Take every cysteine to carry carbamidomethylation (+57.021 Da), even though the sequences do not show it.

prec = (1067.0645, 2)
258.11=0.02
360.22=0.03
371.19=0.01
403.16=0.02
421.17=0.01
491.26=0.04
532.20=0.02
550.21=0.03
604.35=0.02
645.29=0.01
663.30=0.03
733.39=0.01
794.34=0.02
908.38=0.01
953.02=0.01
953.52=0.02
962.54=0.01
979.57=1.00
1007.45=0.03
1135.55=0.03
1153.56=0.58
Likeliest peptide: [+42.0106]-QDLARLLKEYQELMNVK (confidence 90%)
Mods: acetylation on the N-terminus
Share of listed intensity explained: 41%
Bonds covered: 5 of 16
Stretches of unproven order: Q1-K8, E9-Q11, N15-K17
Fragment assignments:
258.11 a2
360.22 y3
371.19 a3
403.16 internal EYQ-H2O
421.17 internal EYQ
491.26 y4
550.21 internal EYQE
604.35 y5
733.39 y6
1135.55 y9-H2O
1153.56 y9

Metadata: organism=Homo sapiens. The sample: material: saliva; clinical group: healthy; fraction: 1. The protease here was trypsin. Fragmentation type: HCD.